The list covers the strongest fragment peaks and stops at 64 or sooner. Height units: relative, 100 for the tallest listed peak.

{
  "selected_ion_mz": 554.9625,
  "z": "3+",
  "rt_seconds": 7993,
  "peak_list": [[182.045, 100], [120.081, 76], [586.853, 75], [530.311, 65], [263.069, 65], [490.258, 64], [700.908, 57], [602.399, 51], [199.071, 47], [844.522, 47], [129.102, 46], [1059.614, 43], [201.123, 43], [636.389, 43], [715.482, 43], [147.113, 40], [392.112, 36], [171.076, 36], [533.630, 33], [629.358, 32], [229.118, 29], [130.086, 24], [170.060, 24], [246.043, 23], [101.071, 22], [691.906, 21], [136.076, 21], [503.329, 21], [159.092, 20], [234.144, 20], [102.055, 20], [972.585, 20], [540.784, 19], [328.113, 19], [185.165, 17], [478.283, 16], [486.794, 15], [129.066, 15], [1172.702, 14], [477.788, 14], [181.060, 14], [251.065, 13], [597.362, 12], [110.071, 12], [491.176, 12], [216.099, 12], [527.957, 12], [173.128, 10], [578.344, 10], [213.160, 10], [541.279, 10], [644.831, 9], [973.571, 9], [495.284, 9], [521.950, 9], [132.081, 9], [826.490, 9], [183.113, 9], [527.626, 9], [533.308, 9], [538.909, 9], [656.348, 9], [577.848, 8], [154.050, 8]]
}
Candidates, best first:
1. DM[Oxidation]EVLSQEIVRLSK, 0.99
Molecular formula: C70H123N19O25S
Theoretical neutral mass: 1661.8658 Da
Explained intensity: 64%
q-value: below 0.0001
Source protein: GRIP1-associated protein 1 (GRIPAP1, Q4V328)
Protein's organism: Homo sapiens
Measured neutral mass: 1661.866 Da
Order not fixed by the main ion series: D1-M2, R11-L12
Peak annotations: 586.853 is y10++, 530.311 is y9++, 263.069 is b2, 700.908 is y12++, 602.399 is y5, 199.071 is b2-CH4SO, 844.522 is y7, 129.102 is y1-H2O, 1059.614 is y9, 201.123 is internal LS, 636.389 is y11++, 715.482 is y6, 147.113 is y1, 392.112 is b3, 533.630 is prec-CH4SO+++, 229.118 is internal EV, 130.086 is y1-NH3, 101.071 is immonium Q, 691.906 is y12-H2O++, 503.329 is y4, 234.144 is y2, 102.055 is immonium E, 972.585 is y8, 328.113 is b3-CH4SO, 185.165 is internal VL-CO, 478.283 is y8-NH3++, 486.794 is y8++, 1172.702 is y10, 477.788 is y8-H2O++, 491.176 is b4, 216.099 is internal SQ, 173.128 is internal LS-CO, 578.344 is y10-NH3++, 213.160 is internal VL, 183.113 is internal LS-H2O, 577.848 is y10-H2O++

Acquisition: Sample from Homo sapiens. Sample details: material: brain; extract: sarkosyl-insoluble fraction; clinical group: Parkinson's disease; method: label-free LC-MS/MS, Q Exactive Plus. Protease used: trypsin. Fragmentation type: HCD.